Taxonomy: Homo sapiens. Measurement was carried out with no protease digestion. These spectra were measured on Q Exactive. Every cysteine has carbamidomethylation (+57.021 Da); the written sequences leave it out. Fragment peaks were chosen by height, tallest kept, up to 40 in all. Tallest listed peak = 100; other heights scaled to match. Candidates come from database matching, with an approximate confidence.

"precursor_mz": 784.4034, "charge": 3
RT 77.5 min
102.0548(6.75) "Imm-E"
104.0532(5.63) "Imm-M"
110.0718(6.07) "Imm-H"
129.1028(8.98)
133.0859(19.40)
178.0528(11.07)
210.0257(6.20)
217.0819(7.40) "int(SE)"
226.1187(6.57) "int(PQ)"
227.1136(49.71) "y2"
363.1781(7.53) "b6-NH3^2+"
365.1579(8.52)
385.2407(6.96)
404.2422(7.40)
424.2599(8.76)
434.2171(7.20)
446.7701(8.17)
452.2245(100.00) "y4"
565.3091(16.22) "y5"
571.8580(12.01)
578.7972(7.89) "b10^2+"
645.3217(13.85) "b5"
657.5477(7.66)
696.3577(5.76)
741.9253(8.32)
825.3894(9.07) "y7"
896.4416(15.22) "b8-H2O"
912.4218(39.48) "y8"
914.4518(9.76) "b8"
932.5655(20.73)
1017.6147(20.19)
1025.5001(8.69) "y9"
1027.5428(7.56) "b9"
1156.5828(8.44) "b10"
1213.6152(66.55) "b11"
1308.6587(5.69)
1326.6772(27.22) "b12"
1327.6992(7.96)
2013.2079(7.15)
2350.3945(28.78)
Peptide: [-17.0265]-QLEKYPATLEGLLSEMLPQHA, probability 99%
Chemical formula: C106H167N25O33S
Calculated mass: 2350.1879 Da
Precursor error: +0.2 ppm
Matched intensity: 66%
Backbone bonds with an ion: 11 of 20
Protein match: Promotilin (MLN, P12872)
Residues: 93-113
Order not fixed by the main ion series: Q1-Y5, P6-T8, E15-M16, P18-Q19, H20-A21